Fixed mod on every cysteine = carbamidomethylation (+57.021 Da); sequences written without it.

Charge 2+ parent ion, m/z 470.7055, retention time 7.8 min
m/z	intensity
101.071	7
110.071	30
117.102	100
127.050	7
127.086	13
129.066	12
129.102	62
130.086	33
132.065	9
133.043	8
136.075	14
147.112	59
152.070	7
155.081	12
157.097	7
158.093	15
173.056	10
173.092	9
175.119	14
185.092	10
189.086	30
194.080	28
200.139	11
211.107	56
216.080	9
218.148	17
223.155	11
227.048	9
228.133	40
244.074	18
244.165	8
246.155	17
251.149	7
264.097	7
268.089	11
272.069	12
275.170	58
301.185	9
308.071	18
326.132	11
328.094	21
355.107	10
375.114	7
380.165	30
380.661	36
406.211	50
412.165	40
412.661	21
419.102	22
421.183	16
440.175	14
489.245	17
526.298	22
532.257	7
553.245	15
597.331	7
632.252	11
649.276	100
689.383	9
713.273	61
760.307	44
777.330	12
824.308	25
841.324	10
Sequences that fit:
1. VQCM(ox)MGAK | probable
Mods: oxidation on M4
Molecular formula: C36H65N11O12S3
Cleavages seen: 7 of 7
Observed mass: 939.396 Da
Fragment ions:
101.071	7	Q immonium
110.071	30	none
117.102	100	none
127.050	7	none
127.086	13	none
129.066	12	none
129.102	62	y(1)-H2O
130.086	33	y(1)-NH3
132.065	9	none
133.043	8	C(cam) immonium
136.075	14	none
147.112	59	y(1)
152.070	7	none
155.081	12	none
157.097	7	none
158.093	15	none
173.056	10	none
173.092	9	none
175.119	14	none
185.092	10	none
189.086	30	none
194.080	28	none
200.139	11	a(2)
211.107	56	b(2)-NH3
216.080	9	none
218.148	17	y(2)
223.155	11	none
227.048	9	none
228.133	40	b(2)
244.074	18	none
244.165	8	none
246.155	17	none
251.149	7	none
264.097	7	none
268.089	11	none
272.069	12	none
275.170	58	y(3)
301.185	9	none
308.071	18	none
326.132	11	none
328.094	21	none
355.107	10	none
375.114	7	none
380.165	30	none
380.661	36	none
406.211	50	y(4)
412.165	40	none
412.661	21	none
419.102	22	none
421.183	16	none
440.175	14	none
489.245	17	y(5)-CH4SO
526.298	22	none
532.257	7	none
553.245	15	y(5)
597.331	7	none
632.252	11	none
649.276	100	y(6)-CH4SO
689.383	9	none
713.273	61	y(6)
760.307	44	none
777.330	12	y(7)-CH4SO
824.308	25	y(7)-NH3
841.324	10	y(7)

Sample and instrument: Enzyme used for proteolysis: trypsin. Fragmentation: HCD; instrument: Q Exactive.